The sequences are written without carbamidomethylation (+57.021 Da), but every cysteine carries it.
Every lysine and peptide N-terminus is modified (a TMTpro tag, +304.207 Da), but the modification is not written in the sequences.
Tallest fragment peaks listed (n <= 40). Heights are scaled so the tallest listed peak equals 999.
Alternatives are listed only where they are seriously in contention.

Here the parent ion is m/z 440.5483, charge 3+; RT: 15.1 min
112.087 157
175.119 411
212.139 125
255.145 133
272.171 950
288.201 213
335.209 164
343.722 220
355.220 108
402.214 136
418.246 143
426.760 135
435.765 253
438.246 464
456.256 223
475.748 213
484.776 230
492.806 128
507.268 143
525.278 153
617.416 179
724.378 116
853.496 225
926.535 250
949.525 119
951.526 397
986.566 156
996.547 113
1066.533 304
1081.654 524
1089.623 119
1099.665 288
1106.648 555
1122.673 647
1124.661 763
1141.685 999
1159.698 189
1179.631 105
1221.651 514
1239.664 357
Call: RRS[Phospho]PS[Phospho]PR 0.99
PTMs: phosphorylation on S3 and phosphorylation on S5
Matched intensity: 23%
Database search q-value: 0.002
Observed mass: 1318.623 Da
Interpreted peaks:
112.087 157 Imm-R-NH3
175.119 411 y1
212.139 125 ?
255.145 133 y2-NH3
272.171 950 y2
288.201 213 ?
335.209 164 ?
343.722 220 b3-H3PO4++
355.220 108 ?
402.214 136 ?
418.246 143 ?
426.760 135 ?
435.765 253 ?
438.246 464 y4-H3PO4
456.256 223 ?
475.748 213 b5-H3PO4++
484.776 230 ?
492.806 128 ?
507.268 143 ?
525.278 153 ?
617.416 179 b2
724.378 116 ?
853.496 225 ?
926.535 250 ?
949.525 119 ?
951.526 397 ?
986.566 156 ?
996.547 113 ?
1066.533 304 ?
1081.654 524 ?
1089.623 119 ?
1099.665 288 ?
1106.648 555 ?
1122.673 647 ?
1124.661 763 ?
1141.685 999 ?
1159.698 189 ?
1179.631 105 ?
1221.651 514 ?
1239.664 357 ?

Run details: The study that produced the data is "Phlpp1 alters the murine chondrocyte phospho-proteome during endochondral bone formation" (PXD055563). Sample from Mus musculus. Experimental condition: material: chondrocytes; extract: phosphopeptide enriched (Fe-NTA); fraction: 05. Enzyme used for proteolysis: trypsin. Spectra were acquired on Orbitrap Fusion Lumos.